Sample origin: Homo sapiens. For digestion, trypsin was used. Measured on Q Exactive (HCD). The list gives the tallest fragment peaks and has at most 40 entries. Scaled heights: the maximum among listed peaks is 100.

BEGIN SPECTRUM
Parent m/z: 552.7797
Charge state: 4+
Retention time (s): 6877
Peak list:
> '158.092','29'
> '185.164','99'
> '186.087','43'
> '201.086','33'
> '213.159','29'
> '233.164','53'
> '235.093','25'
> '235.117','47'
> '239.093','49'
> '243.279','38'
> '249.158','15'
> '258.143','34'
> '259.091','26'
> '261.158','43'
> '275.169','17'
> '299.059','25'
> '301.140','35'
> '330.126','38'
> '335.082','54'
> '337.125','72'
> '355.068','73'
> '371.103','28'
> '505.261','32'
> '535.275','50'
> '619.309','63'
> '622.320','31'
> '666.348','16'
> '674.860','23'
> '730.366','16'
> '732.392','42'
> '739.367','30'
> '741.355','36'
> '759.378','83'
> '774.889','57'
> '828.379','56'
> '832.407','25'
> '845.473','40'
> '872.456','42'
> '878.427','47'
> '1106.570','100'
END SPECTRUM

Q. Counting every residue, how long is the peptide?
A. The peptide has 19 residues.

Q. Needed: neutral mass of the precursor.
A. 2207.090 Da, the result of (m/z minus 1.00728) times 4.

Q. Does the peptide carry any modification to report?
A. Yes, methylthio (MMTS) blocking on C5.

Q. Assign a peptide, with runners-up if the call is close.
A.
#1 LVNAC(+45.99)LAEELPHIHAFEQK | confident

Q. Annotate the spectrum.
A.
* 185.164 = a2
* 213.159 = b2
* 258.143 = y2-NH3
* 275.169 = y2
* 330.126 = internal AEE
* 335.082 = internal NAC(+45.99)
* 505.261 = y8++
* 622.320 = y5
* 666.348 = y11-NH3++
* 674.860 = y11++
* 730.366 = y12-H2O++
* 739.367 = y12++
* 741.355 = y6-H2O
* 759.378 = y6
* 774.889 = y13++
* 872.456 = y7
* 1106.570 = y9

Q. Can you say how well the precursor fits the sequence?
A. The error is +1.3 ppm, given a calculated m/z of 552.7790.